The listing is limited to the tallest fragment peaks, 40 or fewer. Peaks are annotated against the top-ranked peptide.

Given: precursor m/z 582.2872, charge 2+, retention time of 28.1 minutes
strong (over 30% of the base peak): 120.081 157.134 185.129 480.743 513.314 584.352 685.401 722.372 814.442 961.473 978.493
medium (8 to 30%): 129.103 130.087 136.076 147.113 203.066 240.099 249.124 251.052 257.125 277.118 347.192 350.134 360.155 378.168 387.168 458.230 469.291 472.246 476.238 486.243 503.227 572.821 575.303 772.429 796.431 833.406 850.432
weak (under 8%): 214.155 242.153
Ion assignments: 513.314 -> y5; 584.352 -> y6; 685.401 -> y7; 814.442 -> y8; 203.066 -> b2; 350.134 -> b3; 796.431 -> y8-H2O; 360.155 -> int FET-H2O; 378.168 -> int FET; 120.081 -> immonium F
Candidates:
1. SDFETAPALGR 0.99
Calculated monoisotopic mass: 1162.5619 Da
Precursor mass error: -1.7 ppm
Explained intensity: 40%
Bond coverage: 5 of 10

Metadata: Proteolytic enzyme: trypsin. The measurements used LTQ Orbitrap Elite as the mass spectrometer and HCD for fragmentation.